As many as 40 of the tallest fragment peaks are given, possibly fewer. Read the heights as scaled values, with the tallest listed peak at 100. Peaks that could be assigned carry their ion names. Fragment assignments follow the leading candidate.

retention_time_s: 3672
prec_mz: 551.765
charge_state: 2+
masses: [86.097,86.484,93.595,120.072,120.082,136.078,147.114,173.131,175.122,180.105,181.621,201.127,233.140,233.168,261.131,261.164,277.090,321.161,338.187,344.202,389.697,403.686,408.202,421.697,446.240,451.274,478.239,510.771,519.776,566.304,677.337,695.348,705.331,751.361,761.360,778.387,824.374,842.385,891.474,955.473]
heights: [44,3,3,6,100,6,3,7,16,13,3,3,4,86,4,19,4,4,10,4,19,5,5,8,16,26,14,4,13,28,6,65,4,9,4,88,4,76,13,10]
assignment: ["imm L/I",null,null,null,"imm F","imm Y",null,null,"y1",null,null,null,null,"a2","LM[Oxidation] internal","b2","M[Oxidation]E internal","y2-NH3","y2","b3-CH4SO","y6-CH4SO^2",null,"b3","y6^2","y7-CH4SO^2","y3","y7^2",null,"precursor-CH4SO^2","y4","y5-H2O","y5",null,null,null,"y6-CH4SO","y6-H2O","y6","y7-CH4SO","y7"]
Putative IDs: {"FLM[Oxidation]EDLYR": "very strong"}
PTMs: oxidation on M3
Molecular formula: C50H75N11O15S
Calculated monoisotopic mass: 1101.5165 Da
Explained intensity: 91%
Order not fixed by the main ion series: none

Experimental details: The sample originates from Arabidopsis thaliana. Recorded for this sample: genotype: DCS2 overexpression (YFP tag); treatment: immunoprecipitation bait DCS2 (YFP tag). Digestion was done with trypsin. The fragmentation method was HCD, and the measurements were made on Orbitrap Fusion.